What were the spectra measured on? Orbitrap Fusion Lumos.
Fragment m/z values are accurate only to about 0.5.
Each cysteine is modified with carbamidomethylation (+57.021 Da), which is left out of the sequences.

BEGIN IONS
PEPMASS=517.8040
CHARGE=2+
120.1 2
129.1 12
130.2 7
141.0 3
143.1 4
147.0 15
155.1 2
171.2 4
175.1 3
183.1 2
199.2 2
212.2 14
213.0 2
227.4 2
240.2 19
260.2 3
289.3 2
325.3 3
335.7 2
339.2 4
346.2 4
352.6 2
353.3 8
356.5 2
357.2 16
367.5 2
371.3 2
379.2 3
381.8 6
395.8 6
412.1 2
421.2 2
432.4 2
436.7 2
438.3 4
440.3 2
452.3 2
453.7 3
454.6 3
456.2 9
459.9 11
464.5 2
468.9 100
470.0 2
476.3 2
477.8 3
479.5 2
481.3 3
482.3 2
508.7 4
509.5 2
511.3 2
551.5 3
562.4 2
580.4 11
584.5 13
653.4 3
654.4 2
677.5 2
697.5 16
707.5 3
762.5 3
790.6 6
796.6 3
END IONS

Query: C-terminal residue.
Lysine, symbol K.

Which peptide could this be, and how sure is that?
GT[Phospho]VIKVPLK
P(correct): 0.99

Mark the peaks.
precursor-98^2	468.9
b3-98	240.2
y6	697.5
y3	357.2
y1	147.0
y5	584.5
y1-18	129.1
b6-98	580.4
y4	456.2
b4-98	353.3
b8-98	790.6
y4-18	438.3
y7	796.6
b5-98	481.3
y2	260.2
b7-98	677.5